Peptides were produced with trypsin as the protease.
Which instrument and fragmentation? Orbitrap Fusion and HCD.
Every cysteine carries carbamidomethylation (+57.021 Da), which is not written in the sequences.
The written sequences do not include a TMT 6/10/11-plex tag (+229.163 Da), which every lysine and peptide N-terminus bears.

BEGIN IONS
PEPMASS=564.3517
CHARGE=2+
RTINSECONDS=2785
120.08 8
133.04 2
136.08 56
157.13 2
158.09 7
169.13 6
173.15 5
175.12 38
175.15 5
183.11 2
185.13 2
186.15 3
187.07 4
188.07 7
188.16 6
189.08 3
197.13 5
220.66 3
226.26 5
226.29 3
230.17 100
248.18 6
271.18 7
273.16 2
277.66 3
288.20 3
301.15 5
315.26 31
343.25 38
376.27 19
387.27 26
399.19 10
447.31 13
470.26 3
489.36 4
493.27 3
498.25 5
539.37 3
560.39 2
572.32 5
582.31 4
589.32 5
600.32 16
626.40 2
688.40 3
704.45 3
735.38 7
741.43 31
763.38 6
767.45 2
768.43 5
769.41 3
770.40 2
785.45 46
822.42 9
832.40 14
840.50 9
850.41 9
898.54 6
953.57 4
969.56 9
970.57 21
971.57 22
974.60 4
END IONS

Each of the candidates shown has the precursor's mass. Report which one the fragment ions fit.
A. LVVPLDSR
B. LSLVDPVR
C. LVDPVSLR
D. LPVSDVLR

D, peptide LPVSDVLR.

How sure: firm, 99%
Marked peaks:
y1-17 158.09
y1 175.12
tag ion 230.17
y2-17 271.18
y2 288.20
a1 315.26
b1 343.25
y3 387.27
int PVSD 399.19
int PVSDV 498.25
b4 626.40
y6 688.40
b5 741.43
y7-17 768.43
y7 785.45
b6 840.50